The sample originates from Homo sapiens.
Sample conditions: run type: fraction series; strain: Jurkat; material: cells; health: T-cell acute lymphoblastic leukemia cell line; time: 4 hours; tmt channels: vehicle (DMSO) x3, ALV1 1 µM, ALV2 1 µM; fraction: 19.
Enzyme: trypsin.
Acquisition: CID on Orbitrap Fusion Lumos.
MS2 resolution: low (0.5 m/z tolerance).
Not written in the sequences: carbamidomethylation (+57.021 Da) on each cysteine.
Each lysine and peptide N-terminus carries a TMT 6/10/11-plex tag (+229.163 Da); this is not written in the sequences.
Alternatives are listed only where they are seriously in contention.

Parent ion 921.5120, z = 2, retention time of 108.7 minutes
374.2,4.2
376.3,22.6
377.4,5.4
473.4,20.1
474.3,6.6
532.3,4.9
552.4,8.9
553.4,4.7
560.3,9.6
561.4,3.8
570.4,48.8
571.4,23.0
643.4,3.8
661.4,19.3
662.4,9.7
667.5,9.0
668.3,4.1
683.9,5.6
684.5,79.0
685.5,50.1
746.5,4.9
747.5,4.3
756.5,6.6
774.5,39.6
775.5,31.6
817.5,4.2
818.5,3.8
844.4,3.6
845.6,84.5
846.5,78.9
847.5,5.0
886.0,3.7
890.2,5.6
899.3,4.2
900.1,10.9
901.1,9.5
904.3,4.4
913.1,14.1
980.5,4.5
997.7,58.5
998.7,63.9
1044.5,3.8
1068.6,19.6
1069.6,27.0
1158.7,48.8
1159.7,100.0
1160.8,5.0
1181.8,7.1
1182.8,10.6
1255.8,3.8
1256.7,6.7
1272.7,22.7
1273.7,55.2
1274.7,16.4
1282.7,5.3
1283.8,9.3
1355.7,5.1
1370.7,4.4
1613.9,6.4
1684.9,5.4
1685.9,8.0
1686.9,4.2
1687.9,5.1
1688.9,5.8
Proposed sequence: GSWTLAPTDNPPK
Confidence in the match: 99%
Competing matches: -
Elemental formula: C78[13C]8H134N18[15N]2O24 | Theoretical neutral mass: 1841.0089 Da | Precursor error: +0.3 ppm | Share of listed intensity explained: 50% | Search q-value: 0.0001 | Source protein: Docking protein 1 (DOK1, Q99704) | Taxon: Homo sapiens | Neutral mass: 1841.009 Da | Order taken from the database: G1-S2, P7-D9
Assignments:
| m/z | ion |
|---|---|
| 374.2 | b2 |
| 376.3 | y1 |
| 377.4 | y1 iso1 |
| 473.4 | y2 |
| 474.3 | y2 iso1 |
| 532.3 | a3 |
| 552.4 | y3-H2O |
| 560.3 | b3 |
| 561.4 | b3 iso1 |
| 570.4 | y3 |
| 571.4 | y3 iso1 |
| 643.4 | b4-H2O |
| 661.4 | b4 |
| 662.4 | b4 iso1 |
| 667.5 | y4-NH3 |
| 668.3 | y4-NH3 iso1 |
| 684.5 | y4 |
| 746.5 | a5 |
| 756.5 | b5-H2O |
| 774.5 | b5 |
| 817.5 | a6 |
| 845.6 | b6 |
| 980.5 | y7-NH3 |
| 997.7 | y7 |
| 1068.6 | y8 |
| 1158.7 | b9 |
| 1181.8 | y9 |
| 1255.8 | b10-NH3 |
| 1272.7 | b10 |
| 1282.7 | y10 |